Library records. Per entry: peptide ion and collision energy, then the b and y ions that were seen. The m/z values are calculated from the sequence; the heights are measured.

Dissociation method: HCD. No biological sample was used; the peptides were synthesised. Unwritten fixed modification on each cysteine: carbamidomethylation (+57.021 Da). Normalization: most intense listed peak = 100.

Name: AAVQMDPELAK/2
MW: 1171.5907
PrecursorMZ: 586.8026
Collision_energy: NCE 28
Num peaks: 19
143.08 20 b2
147.11 7 y1
218.15 10 y2
242.15 27 b3
279.17 2 y5(2+)
331.23 6 y3
370.21 13 b4
460.28 1 y4
466.23 25 y8(2+)
501.25 5 b5
515.77 30 y9(2+)
551.28 2 y10(2+)
557.33 64 y5
616.28 2 b6
672.36 37 y6
803.40 100 y7
931.46 69 y8
955.46 2 b9
1030.52 14 y9

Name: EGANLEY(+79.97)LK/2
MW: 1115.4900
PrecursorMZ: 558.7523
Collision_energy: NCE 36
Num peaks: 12
147.11 38 y1
187.07 28 b2
258.11 5 b3
260.20 30 y2
372.15 3 b4
485.24 3 b5
503.23 100 y3
632.27 76 y4
745.35 60 y5
859.40 21 y6
930.43 6 y7
987.45 5 y8

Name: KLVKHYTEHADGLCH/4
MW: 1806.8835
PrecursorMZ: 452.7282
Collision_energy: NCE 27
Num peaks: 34
156.08 44 y1
242.19 2 b2
301.12 3 y5(2+)
303.71 6 b5(2+)
316.11 16 y2
336.64 8 y6(2+)
341.25 6 b3
379.55 18 b9(3+)
385.24 5 b6(2+)
401.50 2 y10(3+)
403.22 7 b10(3+)
405.17 10 y7(2+)
429.19 3 y3
441.57 13 b11(3+)
447.19 54 y11(3+)
460.57 4 b12(3+)
469.35 13 b4
469.69 3 y8(2+)
486.21 31 y4
489.89 15 y12(3+)
500.28 5 b8(2+)
520.22 23 y9(2+)
522.91 39 y13(3+)
560.60 100 y14(3+)
568.81 28 b9(2+)
601.24 37 y5
601.75 49 y10(2+)
604.33 2 b10(2+)
670.28 23 y11(2+)
672.28 19 y6
690.36 8 b12(2+)
734.33 7 y12(2+)
746.90 16 b13(2+)
809.34 2 y7

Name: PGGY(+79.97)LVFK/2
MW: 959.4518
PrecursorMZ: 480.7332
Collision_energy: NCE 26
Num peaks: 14
147.11 43 y1
155.08 11 b2
212.10 2 b3
294.18 48 y2
393.25 5 y3
432.21 2 y7(2+)
455.13 23 b4
506.33 3 y4
568.22 39 b5
667.29 70 b6
749.36 2 y5
806.38 22 y6
814.35 23 b7
863.41 100 y7

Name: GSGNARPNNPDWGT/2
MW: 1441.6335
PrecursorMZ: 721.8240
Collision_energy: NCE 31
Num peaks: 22
145.06 2 b2
177.09 11 y2
316.13 3 b4
363.17 25 y3
387.16 2 b5
434.70 6 b9(2+)
478.19 2 y4
483.23 3 b10(2+)
540.74 18 b11(2+)
543.26 31 b6
575.25 26 y5
633.78 33 b12(2+)
640.32 3 b7
662.29 30 b13(2+)
689.29 2 y6
754.36 11 b8
868.40 70 b9
900.38 5 y8
1056.49 4 y9
1080.48 100 b11
1127.52 2 y10
1266.56 8 b12

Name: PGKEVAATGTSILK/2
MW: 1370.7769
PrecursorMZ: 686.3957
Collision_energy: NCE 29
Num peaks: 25
147.11 18 y1
155.08 3 b2
260.20 21 y2
283.18 44 b3
412.22 54 b4
460.31 6 y4
500.26 3 b11(2+)
511.29 55 b5
556.80 3 b12(2+)
582.32 33 b6
609.36 39 y12(2+)
613.34 2 b13(2+)
618.38 22 y6
637.87 36 y13(2+)
653.36 23 b7
719.43 34 y7
754.41 10 b8
790.47 48 y8
861.50 100 y9
960.57 53 y10
999.51 4 b11
1089.61 54 y11
1112.59 13 b12
1217.71 3 y12
1225.68 11 b13

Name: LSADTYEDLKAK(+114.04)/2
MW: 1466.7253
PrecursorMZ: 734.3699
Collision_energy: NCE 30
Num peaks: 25
201.12 46 b2
261.16 34 y1
272.16 3 b3
332.19 50 y2
387.19 30 b4
460.29 60 y3
488.24 15 b5
490.76 5 y7(2+)
541.28 5 y8(2+)
573.37 58 y4
598.79 3 y9(2+)
634.31 7 y10(2+)
651.30 5 b6
677.83 8 y11(2+)
688.40 59 y5
780.34 4 b7
817.44 100 y6
895.37 10 b8
980.50 89 y7
1008.45 4 b9
1081.55 56 y8
1196.58 38 y9
1207.58 6 b11
1267.62 29 y10
1354.65 15 y11

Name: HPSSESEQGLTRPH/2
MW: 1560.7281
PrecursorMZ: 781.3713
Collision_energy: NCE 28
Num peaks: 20
235.12 73 b2
253.13 6 y2
322.15 1 b3
409.23 2 y3
510.28 3 y4
538.23 2 b5
620.80 1 y11(2+)
655.31 5 b12(2+)
664.32 7 y12(2+)
680.38 4 y6
703.84 19 b13(2+)
712.84 100 y13(2+)
808.44 5 y7
937.48 2 y8
1024.52 7 y9
1153.56 3 y10
1240.59 9 y11
1309.61 13 b12
1327.62 47 y12
1424.68 10 y13

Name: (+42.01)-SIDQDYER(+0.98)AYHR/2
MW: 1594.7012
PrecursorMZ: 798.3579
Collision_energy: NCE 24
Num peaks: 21
175.12 66 y1
243.13 12 b2
312.18 90 y2
358.16 42 b3
475.24 74 y3
546.28 86 y4
555.75 9 y8(2+)
601.25 68 b5
619.78 100 y9(2+)
677.29 74 y10(2+)
703.36 44 y5
733.84 45 y11(2+)
764.31 66 b6
832.41 67 y6
893.35 28 b7
995.47 73 y7
1110.50 73 y8
1121.47 25 b9
1238.55 28 y9
1353.58 37 y10
1421.60 14 b11

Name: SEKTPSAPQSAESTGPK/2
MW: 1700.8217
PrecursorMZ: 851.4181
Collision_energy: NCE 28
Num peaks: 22
217.08 2 b2
244.17 2 y2
301.19 2 y3
345.18 26 b3
446.22 60 b4
489.27 3 y5
543.28 2 b5
618.31 1 y6
628.81 13 y13(2+)
630.31 2 b6
679.33 12 y14(2+)
701.35 13 b7
743.38 20 y15(2+)
776.38 4 y8
807.90 1 y16(2+)
926.46 1 b9
1001.49 43 y10
1072.53 6 y11
1159.56 5 y12
1213.57 2 b12
1256.61 100 y13
1357.66 15 y14